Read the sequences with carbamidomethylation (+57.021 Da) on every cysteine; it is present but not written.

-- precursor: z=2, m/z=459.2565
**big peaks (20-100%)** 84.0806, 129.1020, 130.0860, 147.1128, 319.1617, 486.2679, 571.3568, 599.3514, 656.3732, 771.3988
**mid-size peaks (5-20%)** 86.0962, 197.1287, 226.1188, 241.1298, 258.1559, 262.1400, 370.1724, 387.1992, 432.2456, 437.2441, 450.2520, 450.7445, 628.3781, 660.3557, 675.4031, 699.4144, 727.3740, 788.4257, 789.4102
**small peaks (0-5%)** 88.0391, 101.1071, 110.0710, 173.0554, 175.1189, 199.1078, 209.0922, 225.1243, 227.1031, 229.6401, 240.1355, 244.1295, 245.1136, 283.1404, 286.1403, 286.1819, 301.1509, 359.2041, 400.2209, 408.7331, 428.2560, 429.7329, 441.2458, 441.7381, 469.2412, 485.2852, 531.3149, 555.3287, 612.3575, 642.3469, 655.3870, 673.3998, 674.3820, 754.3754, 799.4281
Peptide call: TREVLGDK, near certain, 99%
Mods: none; Molecular formula: C38H68N12O14; Mass error: +0.7 ppm; Precursor neutral mass: 916.498 Da; Order taken from the database: none
Labelled peaks: 84.0806 immonium K-NH3, 86.0962 immonium L/I, 88.0391 immonium D, 101.1071 immonium K, 129.1020 y1-H2O, 130.0860 y1-NH3, 147.1128 y1, 173.0554 int(GD), 241.1298 b2-NH3, 244.1295 y2-H2O, 245.1136 y2-NH3, 258.1559 b2, 262.1400 y2, 286.1403 int(LGD), 301.1509 y3-H2O, 319.1617 y3, 359.2041 a3, 370.1724 b3-NH3, 387.1992 b3, 400.2209 y7-NH3++, 408.7331 y7++, 432.2456 y4, 450.2520 precursor-H2O++, 450.7445 precursor-NH3++, 469.2412 b4-NH3, 486.2679 b4, 531.3149 y5, 571.3568 a5, 599.3514 b5, 628.3781 a6, 642.3469 y6-H2O, 656.3732 b6, 660.3557 y6, 754.3754 b7-NH3, 771.3988 b7, 799.4281 y7-NH3

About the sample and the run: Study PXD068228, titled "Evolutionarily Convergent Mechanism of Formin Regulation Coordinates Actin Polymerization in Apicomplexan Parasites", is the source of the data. The sample was taken from Toxoplasma gondii ME49. The sample: strain: ME49; extract: in-gel tryptic digest. The digesting enzyme was trypsin. The data come from Orbitrap Eclipse.